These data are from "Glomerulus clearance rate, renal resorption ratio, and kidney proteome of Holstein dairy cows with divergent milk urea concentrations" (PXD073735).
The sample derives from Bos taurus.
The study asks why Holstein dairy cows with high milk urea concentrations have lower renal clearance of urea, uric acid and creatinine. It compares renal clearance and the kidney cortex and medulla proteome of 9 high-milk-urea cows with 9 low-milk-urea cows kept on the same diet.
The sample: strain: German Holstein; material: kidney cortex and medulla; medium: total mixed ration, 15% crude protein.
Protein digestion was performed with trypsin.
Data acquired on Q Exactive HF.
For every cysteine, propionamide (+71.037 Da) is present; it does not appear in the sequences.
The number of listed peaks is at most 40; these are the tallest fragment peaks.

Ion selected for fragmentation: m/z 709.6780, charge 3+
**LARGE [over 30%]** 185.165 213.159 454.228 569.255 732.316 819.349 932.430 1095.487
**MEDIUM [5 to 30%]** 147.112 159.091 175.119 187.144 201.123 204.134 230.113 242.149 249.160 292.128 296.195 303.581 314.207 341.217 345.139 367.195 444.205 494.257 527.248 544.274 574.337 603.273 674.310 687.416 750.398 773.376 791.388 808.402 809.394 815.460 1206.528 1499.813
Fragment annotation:
mz,ion
147.112,y1
185.165,int VI-CO
201.123,int TV
204.134,y2
213.159,int VI
230.113,b2
242.149,int IQ
292.128,int QY
296.195,int TVI-H2O
314.207,int TVI
341.217,int VIQ
345.139,b3
367.195,y3
444.205,b4
454.228,y4
527.248,int YISY
569.255,y5
603.273,y10-H2O^2+
674.310,b6-H2O
732.316,y6
773.376,b7-H2O
791.388,b7
819.349,y7
932.430,y8
1095.487,y9
1206.528,y10-NH3
Possible identities:
1. TQDVFTVIQYISYN(deam)SYGK, 0.99
Modifications: deamidation on N14 | Elemental formula: C98H143N21O32 | Cleavages seen: 13 of 17 | From protein: Glutamyl aminopeptidase (ENPEP, Q32LQ0) | Protein positions: 848-865 | Neutral mass: 2126.012 Da | Order not shown by the fragments: T1-Q2, F5-V7, I8-Q9